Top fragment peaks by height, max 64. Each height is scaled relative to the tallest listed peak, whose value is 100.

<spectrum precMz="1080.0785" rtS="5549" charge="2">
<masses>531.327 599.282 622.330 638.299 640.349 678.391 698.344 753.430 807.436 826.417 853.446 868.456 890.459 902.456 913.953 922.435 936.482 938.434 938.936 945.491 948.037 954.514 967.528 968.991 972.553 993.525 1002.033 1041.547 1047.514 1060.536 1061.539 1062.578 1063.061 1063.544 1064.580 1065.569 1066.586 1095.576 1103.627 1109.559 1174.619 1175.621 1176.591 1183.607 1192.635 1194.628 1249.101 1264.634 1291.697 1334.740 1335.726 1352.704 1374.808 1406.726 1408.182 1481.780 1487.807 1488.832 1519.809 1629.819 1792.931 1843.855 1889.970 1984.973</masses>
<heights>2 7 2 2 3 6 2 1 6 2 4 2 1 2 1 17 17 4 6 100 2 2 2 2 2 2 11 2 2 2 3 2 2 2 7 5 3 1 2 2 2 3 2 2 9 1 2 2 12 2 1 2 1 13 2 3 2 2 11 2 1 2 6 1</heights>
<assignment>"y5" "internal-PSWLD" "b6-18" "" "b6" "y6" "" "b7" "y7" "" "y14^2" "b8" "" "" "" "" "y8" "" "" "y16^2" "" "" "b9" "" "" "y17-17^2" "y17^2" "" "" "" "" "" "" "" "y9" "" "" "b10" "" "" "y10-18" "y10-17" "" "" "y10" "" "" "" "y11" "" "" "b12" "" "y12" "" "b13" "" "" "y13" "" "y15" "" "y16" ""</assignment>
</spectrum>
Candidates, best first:
1) GVIPSWLDVQKEQ(+0.98)FSAVVR: 0.99
Mods: deamidation on Q13
Theoretical neutral mass: 2158.1423 Da
Bond coverage: 13 of 18
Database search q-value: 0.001
Precursor neutral mass: 2158.142 Da
Order not fixed by the main ion series: G1-V2, S15-R19

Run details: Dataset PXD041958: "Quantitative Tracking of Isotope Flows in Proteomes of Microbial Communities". Experimental condition: organism: acid mine drainage microbial community; material: biofilm; time: time point 0; setting: laboratory bioreactor, 40 °C, aerobic. For digestion, trypsin was used. Fragmentation: CID; instrument: LTQ Orbitrap Velos.